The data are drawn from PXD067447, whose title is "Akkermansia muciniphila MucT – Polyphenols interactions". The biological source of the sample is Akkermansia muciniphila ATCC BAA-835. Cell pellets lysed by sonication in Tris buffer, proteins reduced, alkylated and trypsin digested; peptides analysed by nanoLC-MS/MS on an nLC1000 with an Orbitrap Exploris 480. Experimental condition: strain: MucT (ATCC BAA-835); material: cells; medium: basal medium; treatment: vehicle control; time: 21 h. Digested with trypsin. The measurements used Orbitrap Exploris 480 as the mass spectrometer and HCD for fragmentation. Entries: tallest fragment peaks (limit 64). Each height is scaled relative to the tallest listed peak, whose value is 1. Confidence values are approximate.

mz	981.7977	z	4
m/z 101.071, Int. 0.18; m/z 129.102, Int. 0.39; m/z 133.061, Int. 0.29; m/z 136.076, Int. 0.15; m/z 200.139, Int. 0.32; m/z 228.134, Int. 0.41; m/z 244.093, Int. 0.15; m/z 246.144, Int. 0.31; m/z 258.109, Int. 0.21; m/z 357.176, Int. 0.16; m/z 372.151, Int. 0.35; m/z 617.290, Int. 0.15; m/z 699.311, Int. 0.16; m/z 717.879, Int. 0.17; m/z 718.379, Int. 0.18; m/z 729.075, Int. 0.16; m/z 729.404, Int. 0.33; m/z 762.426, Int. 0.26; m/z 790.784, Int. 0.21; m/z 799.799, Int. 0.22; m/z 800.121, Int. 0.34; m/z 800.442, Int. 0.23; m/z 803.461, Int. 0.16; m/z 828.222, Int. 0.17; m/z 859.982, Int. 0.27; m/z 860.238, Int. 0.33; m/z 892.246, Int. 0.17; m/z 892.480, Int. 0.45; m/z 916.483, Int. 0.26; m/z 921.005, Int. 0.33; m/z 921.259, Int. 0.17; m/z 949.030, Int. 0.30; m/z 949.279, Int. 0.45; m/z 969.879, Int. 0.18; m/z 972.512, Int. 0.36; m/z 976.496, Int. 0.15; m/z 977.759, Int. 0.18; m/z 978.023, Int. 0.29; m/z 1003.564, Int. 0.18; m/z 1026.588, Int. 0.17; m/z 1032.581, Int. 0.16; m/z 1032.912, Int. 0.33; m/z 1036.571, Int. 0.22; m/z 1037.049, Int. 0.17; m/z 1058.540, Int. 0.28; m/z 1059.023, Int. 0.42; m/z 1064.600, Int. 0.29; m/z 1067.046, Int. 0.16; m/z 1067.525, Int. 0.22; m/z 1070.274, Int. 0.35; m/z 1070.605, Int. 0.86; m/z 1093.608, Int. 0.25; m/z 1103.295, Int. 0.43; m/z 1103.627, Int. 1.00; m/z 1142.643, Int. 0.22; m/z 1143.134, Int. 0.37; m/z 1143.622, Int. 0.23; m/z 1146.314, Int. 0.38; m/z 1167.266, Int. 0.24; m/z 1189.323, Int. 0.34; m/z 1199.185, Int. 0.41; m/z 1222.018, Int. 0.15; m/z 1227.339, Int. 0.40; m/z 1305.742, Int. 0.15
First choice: MTDFKLFQNRPLPQNIKLVLPDKAVTSLVQENIN - 0.90
Mods: none
Molecular formula: C177H291N47O51S
Calculated monoisotopic mass: 3923.1343 Da
Precursor error: +7.0 ppm
Matched intensity: 46%
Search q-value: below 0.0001
Measured neutral mass: 3923.162 Da
Annotation: 1103.63 -> b29 3+ isotope, 1070.61 -> b28 3+ isotope, 949.28 -> y33 4+ isotope, 1103.30 -> b29 3+, 228.13 -> y2-H2O, 1199.19 -> b20 2+, 972.51 -> b16 2+, 1070.27 -> b28 3+, 372.15 -> int. QEN, 729.40 -> b18 3+ isotope, 1032.91 -> b27 3+ isotope, 246.14 -> y2, 949.03 -> y33 4+, 133.06 -> y1, 916.48 -> y8, 1036.57 -> b17 2+, 1142.64 -> b19 2+, 799.80 -> b20 3+, 101.07 -> imm(Q), 969.88 -> b25 3+, 1003.56 -> b26 3+, 1032.58 -> b27 3+, 729.08 -> b18 3+, 357.18 -> int. VQE, 617.29 -> y5